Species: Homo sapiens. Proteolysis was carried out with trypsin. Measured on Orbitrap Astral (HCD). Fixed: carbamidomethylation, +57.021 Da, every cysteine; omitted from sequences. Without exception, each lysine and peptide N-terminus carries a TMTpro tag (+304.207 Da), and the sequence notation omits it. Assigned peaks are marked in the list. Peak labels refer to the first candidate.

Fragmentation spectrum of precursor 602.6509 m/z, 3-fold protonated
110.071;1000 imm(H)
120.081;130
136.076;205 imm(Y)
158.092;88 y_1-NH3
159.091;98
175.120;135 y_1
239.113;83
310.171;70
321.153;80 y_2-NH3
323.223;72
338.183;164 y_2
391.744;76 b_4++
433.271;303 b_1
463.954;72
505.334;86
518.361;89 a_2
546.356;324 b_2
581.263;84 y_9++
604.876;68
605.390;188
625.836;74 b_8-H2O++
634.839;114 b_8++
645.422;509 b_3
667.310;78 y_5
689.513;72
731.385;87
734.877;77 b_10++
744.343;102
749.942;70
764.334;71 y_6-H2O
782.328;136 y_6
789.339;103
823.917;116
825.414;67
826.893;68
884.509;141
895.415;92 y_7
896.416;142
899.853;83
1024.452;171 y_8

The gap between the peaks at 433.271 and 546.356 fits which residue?
It works out to 113.085, which fits leucine or isoleucine (L/I) (residue mass 113.084).

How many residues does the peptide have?
Peptide length = 12 residues.

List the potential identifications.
{"QLVHELDEAEYR": "99%"}

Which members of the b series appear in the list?
b1, b2, b3, b4, b8 and b10.

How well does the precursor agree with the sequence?
The theoretical value, m/z 602.6499, yields a relative error of +1.6 ppm.

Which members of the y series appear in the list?
y1, y2, y5, y6, y7, y8 and y9.

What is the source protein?
Proteasome activator complex subunit 1 (PSME1, Q06323), residues 199 to 210.